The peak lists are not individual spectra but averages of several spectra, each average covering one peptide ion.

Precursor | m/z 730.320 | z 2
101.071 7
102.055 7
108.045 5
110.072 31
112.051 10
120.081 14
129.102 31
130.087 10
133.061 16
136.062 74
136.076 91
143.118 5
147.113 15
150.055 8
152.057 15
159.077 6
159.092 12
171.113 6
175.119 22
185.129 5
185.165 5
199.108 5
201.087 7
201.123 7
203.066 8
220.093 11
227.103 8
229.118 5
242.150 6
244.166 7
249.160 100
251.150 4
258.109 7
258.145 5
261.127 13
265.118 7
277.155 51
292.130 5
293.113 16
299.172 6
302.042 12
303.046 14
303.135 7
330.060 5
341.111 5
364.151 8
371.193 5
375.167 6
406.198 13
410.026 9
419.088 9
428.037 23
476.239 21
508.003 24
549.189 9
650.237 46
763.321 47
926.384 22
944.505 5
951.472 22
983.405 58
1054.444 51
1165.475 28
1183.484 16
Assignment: LYEAGYITY(+79.97)MR
Confidence in the match: 0.99
Formula: C64H95N14O21PS; Matched intensity: 54%; Protein match: DNA topoisomerase 1 (topA, P06612); Position in protein: 311-321; Organism: Escherichia coli
Peak assignments: imm. E = 102.055, imm. Y = 136.076, y1 = 175.119, int. EA = 201.087, a2 = 249.160, int. EAG = 258.109, int. YE-CO = 265.118, b2 = 277.155, int. AGY = 292.130, int. YE = 293.113, int. YEA = 364.151, b3 = 406.198, y3 = 549.189, y4 = 650.237, y5 = 763.321, y6 = 926.384, y7 = 983.405, y8 = 1054.444, y9-H2O = 1165.475, y9 = 1183.484

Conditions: Sample from Escherichia coli. Note that fragmentation was by HCD.